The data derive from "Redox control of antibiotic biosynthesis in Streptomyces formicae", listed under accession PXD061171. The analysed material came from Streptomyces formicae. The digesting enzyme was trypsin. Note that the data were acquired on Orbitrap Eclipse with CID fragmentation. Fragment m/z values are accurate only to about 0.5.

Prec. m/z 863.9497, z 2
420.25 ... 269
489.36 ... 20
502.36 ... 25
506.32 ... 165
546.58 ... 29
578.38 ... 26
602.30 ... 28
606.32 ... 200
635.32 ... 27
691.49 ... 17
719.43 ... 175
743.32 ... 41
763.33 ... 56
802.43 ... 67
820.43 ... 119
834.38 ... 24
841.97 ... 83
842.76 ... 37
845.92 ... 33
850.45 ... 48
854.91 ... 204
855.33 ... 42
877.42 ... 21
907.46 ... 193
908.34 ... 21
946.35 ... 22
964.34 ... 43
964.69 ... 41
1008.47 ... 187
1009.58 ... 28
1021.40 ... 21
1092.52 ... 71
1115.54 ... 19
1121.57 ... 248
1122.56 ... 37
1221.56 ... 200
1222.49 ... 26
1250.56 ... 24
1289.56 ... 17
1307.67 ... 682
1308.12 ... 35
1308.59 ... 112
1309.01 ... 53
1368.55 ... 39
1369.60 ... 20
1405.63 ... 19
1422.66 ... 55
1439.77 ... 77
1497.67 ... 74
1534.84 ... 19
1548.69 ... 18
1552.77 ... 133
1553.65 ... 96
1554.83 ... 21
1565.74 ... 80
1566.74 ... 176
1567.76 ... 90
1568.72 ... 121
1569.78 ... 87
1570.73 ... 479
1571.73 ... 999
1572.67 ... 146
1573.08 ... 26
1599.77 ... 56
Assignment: (+304.21)-DGELTGSGAEFALR (very strong, 99%)
Calculated mass: 1725.8858 Da | Explained intensity: 54% | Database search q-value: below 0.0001 | Protein: Neopullulanase / Maltodextrin glucosidase (KY5_2221c, A0A291Q692) | Protein positions: 85-98 | Taxon: Streptomyces formicae | Neutral mass: 1725.885 Da | Order taken from the database: none
Peak annotations:
506.32: y4
635.32: y5
763.33: y7
850.45: y8
907.46: y9
1008.47: y10
1121.57: y11
1250.56: y12
1307.67: y13
420.25: b1
606.32: b3
719.43: b4
820.43: b5
877.42: b6
1021.40: b8
1092.52: b9
1221.56: b10
1368.55: b11
1439.77: b12
1552.77: b13
489.36: y4-NH3
1289.56: y13-H2O
802.43: b5-H2O
1422.66: b12-NH3
1534.84: b13-H2O
578.38: a3
854.91: p-H2O 2+
908.34: y9 isotope
1009.58: y10 isotope
1122.56: y11 isotope
1222.49: b10 isotope
1369.60: b11 isotope
1553.65: b13 isotope